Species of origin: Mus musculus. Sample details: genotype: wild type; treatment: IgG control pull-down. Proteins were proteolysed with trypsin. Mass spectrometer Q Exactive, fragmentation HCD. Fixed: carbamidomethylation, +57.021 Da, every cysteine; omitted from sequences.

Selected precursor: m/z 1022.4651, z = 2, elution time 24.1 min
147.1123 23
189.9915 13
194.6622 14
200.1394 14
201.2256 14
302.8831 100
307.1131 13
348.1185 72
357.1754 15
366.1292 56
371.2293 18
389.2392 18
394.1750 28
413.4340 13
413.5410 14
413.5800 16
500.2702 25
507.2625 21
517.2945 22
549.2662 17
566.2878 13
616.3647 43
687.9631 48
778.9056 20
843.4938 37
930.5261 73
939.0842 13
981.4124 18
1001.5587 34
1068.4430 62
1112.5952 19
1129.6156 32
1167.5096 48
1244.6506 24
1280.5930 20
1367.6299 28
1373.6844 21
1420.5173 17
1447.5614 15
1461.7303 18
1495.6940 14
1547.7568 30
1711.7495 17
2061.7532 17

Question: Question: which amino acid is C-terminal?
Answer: K, that is, lysine.

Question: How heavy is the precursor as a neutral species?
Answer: 2042.916 Da, calculated as (m/z − 1.00728) × 2.

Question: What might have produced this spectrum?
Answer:
- DSYMSSEDQASGGIVQELK	confident

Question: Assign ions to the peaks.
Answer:
mz,ion
147.11,y1
348.12,b3-H2O
357.18,VQE internal
366.13,b3
371.23,y3-H2O
389.24,y3
500.27,y4-NH3
517.29,y4
616.36,y5
843.49,y8
930.53,y9
1001.56,y10
1112.60,y11-NH3
1129.62,y11
1244.65,y12
1373.68,y13
1547.76,y15

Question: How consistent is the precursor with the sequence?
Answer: The theoretical m/z is 1022.4624, which gives an error of +2.6 ppm.

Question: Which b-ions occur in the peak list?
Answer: b3.

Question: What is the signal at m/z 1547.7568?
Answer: Ion y15 is the peak at m/z 1547.7568: the last 15 residues (SSEDQASGGIVQELK), charge 1+.

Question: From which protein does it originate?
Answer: Complement C1q and tumor necrosis factor-related protein 9 (C1qtnf9, Q4ZJN1), residues 278 to 296 (shared; other genes: 1).